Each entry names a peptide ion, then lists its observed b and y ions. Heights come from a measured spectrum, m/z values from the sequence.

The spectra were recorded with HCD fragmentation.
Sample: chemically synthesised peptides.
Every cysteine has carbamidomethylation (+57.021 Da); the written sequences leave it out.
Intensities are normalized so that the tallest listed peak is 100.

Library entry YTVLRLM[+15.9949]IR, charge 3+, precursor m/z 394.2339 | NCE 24
175.119 2 y1
265.118 8 b2
352.715 3 y5^2
409.257 21 y6^2
458.792 90 y7^2
509.316 100 y8^2
548.323 1 y4

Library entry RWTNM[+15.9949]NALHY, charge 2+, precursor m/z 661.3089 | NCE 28
182.081 2 y1
319.140 72 y2
410.182 9 b6^2
432.224 5 y3
445.701 16 b7^2
502.243 2 b8^2
503.261 2 y4
558.278 2 b4
570.772 45 b9^2
705.314 4 b5
819.357 7 b6
890.394 24 b7
1003.478 100 b8
1165.510 2 y9

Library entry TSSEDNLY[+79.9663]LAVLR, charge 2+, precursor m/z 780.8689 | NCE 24
175.119 23 y1
189.087 14 b2
288.203 43 y2
387.271 29 y3
405.162 11 b4
458.309 27 y4
520.189 21 b5
571.393 43 y5
578.792 6 y9^2
634.231 4 b6
643.313 12 y10^2
686.829 80 y11^2
747.316 6 b7
814.422 100 y6
927.506 42 y7
1041.549 42 y8
1103.429 4 b9
1156.576 51 y9
1174.466 4 b10
1273.535 4 b11
1285.619 18 y10
1372.651 12 y11

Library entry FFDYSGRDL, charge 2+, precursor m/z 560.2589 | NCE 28
295.144 18 b2
410.171 21 b3
460.251 11 y4
486.725 2 y8^2
547.283 31 y5
710.347 38 y6
825.374 100 y7
972.442 17 y8

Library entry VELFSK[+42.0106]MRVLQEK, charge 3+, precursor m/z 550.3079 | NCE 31
147.113 6 y1
229.118 34 b2
276.155 6 y2
342.202 3 b3
404.214 3 y3
452.258 1 y7^2
517.298 3 y4
537.310 5 y8^2
580.826 34 y9^2
616.366 2 y5
654.361 61 y10^2
710.903 100 y11^2
772.468 3 y6
775.424 38 y12^2
903.508 4 y7
1033.550 2 b8
1073.614 3 y8
1160.646 10 y9
1307.714 2 y10

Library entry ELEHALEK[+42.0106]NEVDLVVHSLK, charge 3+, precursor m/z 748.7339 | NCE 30
147.113 45 y1
243.134 6 b2
347.229 11 y3
398.258 4 y7^2
455.771 5 y8^2
484.288 34 y4
496.756 13 b8^2
505.306 7 y9^2
509.235 5 b4
553.777 13 b9^2
580.273 22 b5
583.356 37 y5
618.299 48 b10^2
682.425 41 y6
693.357 23 b6
725.346 5 b12^2
795.509 25 y7
822.399 36 b7
868.483 6 y15^2
910.536 100 y8
937.013 4 y16^2
992.505 53 b8
1001.534 29 y17^2
1009.604 48 y9
1106.548 7 b9
1138.647 12 y10
1235.590 19 b10
1252.690 7 y11

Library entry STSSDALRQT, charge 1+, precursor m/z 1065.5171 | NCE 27
248.124 2 y2
404.225 3 y3
517.309 3 y4
549.215 4 b6
588.346 100 y5
662.299 4 b7
703.373 4 y6
790.405 4 y7
818.400 26 b8
946.459 20 b9

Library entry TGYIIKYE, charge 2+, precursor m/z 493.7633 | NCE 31
148.060 18 y1
159.076 52 b2
311.124 44 y2
322.140 80 b3
333.197 5 y5^2
414.729 4 y6^2
435.224 15 b4
439.219 99 y3
552.303 100 y4
665.387 46 y5
828.450 13 y6
885.472 10 y7

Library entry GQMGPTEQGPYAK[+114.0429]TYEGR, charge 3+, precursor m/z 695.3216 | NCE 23
186.087 59 b2
232.140 4 y2
317.128 11 b3
361.183 2 y3
374.149 7 b4
434.220 3 y6^2
469.738 5 y7^2
524.246 5 y4
599.796 5 y9^2
625.294 11 y5
628.307 9 y10^2
692.336 7 y11^2
701.292 2 b7
756.857 5 y12^2
807.381 3 y13^2
829.351 1 b8
855.908 57 y14^2
867.432 5 y6
884.418 100 y15^2
886.372 1 b9
938.469 3 y7
949.939 86 y16^2
1198.585 4 y9
1255.607 5 y10
1383.665 2 y11

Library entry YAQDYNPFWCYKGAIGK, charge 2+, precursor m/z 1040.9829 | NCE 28
147.113 4 y1
204.134 35 y2
235.108 8 b2
317.218 19 y3
363.166 15 b3
388.255 8 y4
445.277 27 y5
478.193 31 b4
573.372 12 y6
641.257 15 b5
663.837 12 y11^2
720.858 4 y12^2
736.435 15 y7
755.299 31 b6
802.390 15 y13^2
859.903 12 y14^2
896.466 35 y8
923.933 23 y15^2
939.419 4 b15^2
959.451 12 y16^2
999.421 8 b8
1082.545 23 y9
1185.500 8 b9
1229.614 8 y10
1326.666 100 y11
1440.709 27 y12
1603.773 8 y13
1718.800 4 y14

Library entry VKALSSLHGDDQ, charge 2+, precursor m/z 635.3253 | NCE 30
147.076 19 y1
228.171 40 b2
262.103 12 y2
299.208 16 b3
412.292 6 b4
434.152 7 y4
499.324 2 b5
504.777 4 b10^2
562.291 14 b11^2
571.211 29 y5
585.791 47 y11^2
684.295 6 y6
699.440 4 b7
771.327 14 y7
836.499 10 b8
858.359 42 y8
971.443 29 y9
1008.547 3 b10
1042.480 100 y10
1123.574 7 b11
1170.575 2 y11

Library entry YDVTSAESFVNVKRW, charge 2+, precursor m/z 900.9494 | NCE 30
205.097 10 y1
279.098 100 b2
361.198 24 y2
378.166 34 b3
479.214 20 b4
489.293 27 y3
518.290 3 y8^2
566.246 5 b5
582.812 4 y9^2
588.362 11 y4
618.330 8 y10^2
637.283 6 b6
661.846 15 y11^2
702.405 40 y5
712.370 32 y12^2
761.904 27 y13^2
766.325 4 b7
798.904 7 b14^2
801.473 26 y6
819.418 8 y14^2
853.357 3 b8
948.541 29 y7
1035.573 58 y8
1164.616 53 y9
1235.653 41 y10
1322.685 58 y11
1423.733 37 y12
1522.801 4 y13

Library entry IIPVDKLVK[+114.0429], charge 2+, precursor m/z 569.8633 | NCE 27
227.175 9 b2
261.156 6 y1
360.224 2 y2
456.779 100 y7^2
513.321 2 y8^2
716.430 7 y5
815.499 3 y6
912.551 33 y7